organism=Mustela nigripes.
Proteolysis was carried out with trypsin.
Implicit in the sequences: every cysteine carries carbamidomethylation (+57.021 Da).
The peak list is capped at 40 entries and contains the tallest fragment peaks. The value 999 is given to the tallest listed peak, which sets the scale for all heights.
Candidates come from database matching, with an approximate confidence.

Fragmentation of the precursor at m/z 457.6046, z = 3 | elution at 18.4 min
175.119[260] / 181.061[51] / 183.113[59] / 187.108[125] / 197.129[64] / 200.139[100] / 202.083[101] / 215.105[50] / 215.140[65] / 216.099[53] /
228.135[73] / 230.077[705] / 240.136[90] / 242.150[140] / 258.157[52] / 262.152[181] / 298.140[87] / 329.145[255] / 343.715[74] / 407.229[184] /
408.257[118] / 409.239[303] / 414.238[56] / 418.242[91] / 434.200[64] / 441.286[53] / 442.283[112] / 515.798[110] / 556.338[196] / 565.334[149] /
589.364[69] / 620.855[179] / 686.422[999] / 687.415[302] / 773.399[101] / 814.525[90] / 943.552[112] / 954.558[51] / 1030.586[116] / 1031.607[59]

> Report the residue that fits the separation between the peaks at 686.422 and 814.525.
The separation is 128.103, consistent with lysine (K) at residue mass 128.095.

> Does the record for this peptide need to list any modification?
No modifications to list.

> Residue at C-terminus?
Residue: arginine (R).

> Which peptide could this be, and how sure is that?
IQVSEKPSITIR
Match confidence: 99%

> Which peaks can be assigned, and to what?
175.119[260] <y1> / 181.061[51] <unassigned> / 183.113[59] <unassigned> / 187.108[125] <internal VS> / 197.129[64] <internal IT-H2O> / 200.139[100] <internal QV-CO> / 202.083[101] <unassigned> / 215.105[50] <unassigned> / 215.140[65] <internal IT> / 216.099[53] <unassigned> /
228.135[73] <internal QV> / 230.077[705] <unassigned> / 240.136[90] <unassigned> / 242.150[140] <b2> / 258.157[52] <unassigned> / 262.152[181] <unassigned> / 298.140[87] <unassigned> / 329.145[255] <unassigned> / 343.715[74] <y6²⁺> / 407.229[184] <unassigned> /
408.257[118] <unassigned> / 409.239[303] <unassigned> / 414.238[56] <unassigned> / 418.242[91] <unassigned> / 434.200[64] <unassigned> / 441.286[53] <unassigned> / 442.283[112] <unassigned> / 515.798[110] <y9²⁺> / 556.338[196] <y10-H2O²⁺> / 565.334[149] <y10²⁺> /
589.364[69] <y5> / 620.855[179] <y11-NH3²⁺> / 686.422[999] <y6> / 687.415[302] <unassigned> / 773.399[101] <unassigned> / 814.525[90] <y7> / 943.552[112] <y8> / 954.558[51] <unassigned> / 1030.586[116] <y9> / 1031.607[59] <unassigned>